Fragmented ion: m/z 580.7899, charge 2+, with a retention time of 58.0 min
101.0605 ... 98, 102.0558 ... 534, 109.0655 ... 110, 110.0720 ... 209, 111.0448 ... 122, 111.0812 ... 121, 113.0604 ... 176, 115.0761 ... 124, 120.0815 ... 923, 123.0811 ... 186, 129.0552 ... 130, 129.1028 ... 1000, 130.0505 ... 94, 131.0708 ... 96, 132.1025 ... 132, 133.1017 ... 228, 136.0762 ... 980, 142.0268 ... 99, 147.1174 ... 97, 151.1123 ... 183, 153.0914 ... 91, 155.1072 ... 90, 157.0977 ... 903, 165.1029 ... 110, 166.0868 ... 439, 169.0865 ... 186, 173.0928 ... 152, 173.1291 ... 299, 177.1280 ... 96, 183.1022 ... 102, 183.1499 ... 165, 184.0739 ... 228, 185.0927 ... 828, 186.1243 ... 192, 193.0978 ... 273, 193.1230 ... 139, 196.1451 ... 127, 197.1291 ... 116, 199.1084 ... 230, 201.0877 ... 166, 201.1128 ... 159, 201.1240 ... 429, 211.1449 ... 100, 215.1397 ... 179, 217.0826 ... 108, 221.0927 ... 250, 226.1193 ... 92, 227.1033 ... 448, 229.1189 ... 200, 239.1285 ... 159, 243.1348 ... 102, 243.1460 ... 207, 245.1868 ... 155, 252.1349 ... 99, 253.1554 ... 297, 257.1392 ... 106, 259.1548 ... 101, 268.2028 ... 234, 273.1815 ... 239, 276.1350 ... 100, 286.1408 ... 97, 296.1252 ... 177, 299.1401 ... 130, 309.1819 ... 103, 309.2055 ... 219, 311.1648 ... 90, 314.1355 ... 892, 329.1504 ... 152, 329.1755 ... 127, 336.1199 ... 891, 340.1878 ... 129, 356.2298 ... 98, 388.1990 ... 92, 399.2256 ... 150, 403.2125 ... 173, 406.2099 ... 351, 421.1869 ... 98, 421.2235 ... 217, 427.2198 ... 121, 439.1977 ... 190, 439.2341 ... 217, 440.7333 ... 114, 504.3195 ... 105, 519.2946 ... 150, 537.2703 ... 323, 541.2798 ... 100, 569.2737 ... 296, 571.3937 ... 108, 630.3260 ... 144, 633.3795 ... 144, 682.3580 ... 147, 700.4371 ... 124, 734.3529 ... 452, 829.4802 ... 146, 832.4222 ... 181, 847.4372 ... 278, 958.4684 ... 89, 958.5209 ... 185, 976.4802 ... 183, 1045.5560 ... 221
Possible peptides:
1. SPELGGKYYF [99%]
Modified residues: none | Theoretical neutral mass: 1159.5550 Da | Mass error: +8.8 ppm | Intensity explained: 38% | Neutral mass: 1159.565 Da | Order not fixed by the main ion series: G5-Y8
Peaks accounted for:
- 102.0558: imm. E
- 120.0815: imm. F
- 136.0762: imm. Y
- 157.0977: a2+
- 166.0868: y1+
- 185.0927: b2+
- 243.1460: internal-GGK
- 286.1408: a3+
- 296.1252: b3-H2O+
- 314.1355: b3+
- 329.1504: y2+
- 340.1878: internal-PEL
- 356.2298: internal-LGGK
- 399.2256: a4+
- 406.2099: internal-GGKY
- 427.2198: b4+
- 537.2703: y9++
- 734.3529: y6+
- 832.4222: b8+
- 847.4372: y7+
- 958.4684: y8-H2O+
- 976.4802: y8+

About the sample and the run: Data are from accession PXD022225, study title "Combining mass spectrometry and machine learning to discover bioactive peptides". Sample origin: Mus musculus. Conditions of this sample: material: brain; strain: C57BL/KS; genotype: Lepr db/+; health: lean control; time: age 15 weeks. Which protease was used? None; the peptides were measured undigested. The fragments were produced by HCD.